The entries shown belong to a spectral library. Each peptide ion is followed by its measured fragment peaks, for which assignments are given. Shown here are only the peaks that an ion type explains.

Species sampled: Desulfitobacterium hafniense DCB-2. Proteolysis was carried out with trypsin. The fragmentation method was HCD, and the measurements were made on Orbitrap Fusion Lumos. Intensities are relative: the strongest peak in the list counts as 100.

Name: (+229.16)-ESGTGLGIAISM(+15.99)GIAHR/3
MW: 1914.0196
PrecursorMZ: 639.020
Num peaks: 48
110.072 5 H immonium
143.119 7 int(GL-CO)
157.135 6 int(IA-CO)
158.094 2 y1-NH3
171.114 3 int(GL)
175.121 14 y1
185.130 2 int(IA)
209.105 2 int(AH)
230.172 4 cleaved tag
235.077 2 int(SM(+15.99))
242.152 2 int(GIA)
292.099 1 int(SM(+15.99)G)
295.154 3 y2-NH3
312.181 5 y2
359.217 4 b1
362.202 2 y7-CH4SO(2+)
366.192 2 y3-NH3
383.219 11 y3
394.201 3 y7(2+)
446.249 2 b2
496.304 3 y4
503.271 3 b3
536.299 2 y5-NH3
553.326 16 y5
576.325 3 a4
586.309 2 b4-H2O
604.320 7 b4
633.346 2 prec-NH3(3+)
636.363 8 y6-CH4SO
643.330 2 b5-H2O
661.342 46 b5
700.362 4 y6
723.396 39 y7-CH4SO
746.432 8 a6
774.427 22 b6
787.395 18 y7
803.454 2 a7
831.448 100 b7
836.481 19 y8-CH4SO
900.480 9 y8
907.518 25 y9-CH4SO
916.538 6 a8
944.533 15 b8
971.517 10 y9
1015.570 17 b9
1020.605 2 y10-CH4SO
1077.625 5 y11-CH4SO
1128.655 2 b10
Certainty: confident